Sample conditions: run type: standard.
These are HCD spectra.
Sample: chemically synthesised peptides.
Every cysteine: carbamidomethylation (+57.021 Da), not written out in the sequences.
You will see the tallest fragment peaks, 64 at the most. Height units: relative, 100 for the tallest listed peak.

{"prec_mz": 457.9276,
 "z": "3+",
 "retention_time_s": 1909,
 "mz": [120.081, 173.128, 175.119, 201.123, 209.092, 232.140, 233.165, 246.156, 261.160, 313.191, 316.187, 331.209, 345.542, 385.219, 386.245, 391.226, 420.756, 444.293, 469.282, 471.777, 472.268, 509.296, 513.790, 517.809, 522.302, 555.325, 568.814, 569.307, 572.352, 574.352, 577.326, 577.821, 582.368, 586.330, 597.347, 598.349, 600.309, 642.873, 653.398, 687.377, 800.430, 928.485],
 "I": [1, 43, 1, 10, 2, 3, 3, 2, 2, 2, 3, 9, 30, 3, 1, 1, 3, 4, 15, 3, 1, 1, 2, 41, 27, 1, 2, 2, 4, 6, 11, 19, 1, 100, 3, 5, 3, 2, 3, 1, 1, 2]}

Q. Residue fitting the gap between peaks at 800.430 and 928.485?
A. A residue mass of 128.059, that of glutamine (Q), matches the observed gap of 128.055.

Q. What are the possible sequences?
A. SLQTRVDQIVGR
Probability correct: 0.99

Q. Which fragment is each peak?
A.
586.330 b5
173.128 a2
522.302 y9^2+
577.821 y10-NH3^2+
577.326 y10-H2O^2+
201.123 b2
331.209 y3
572.352 y5
444.293 y4
471.777 y8^2+
232.140 y2
642.873 y11^2+
569.307 b5-NH3
928.485 b8
513.790 y9-NH3^2+
687.377 y6
175.119 y1
391.226 y10^3+
555.325 y5-NH3
800.430 b7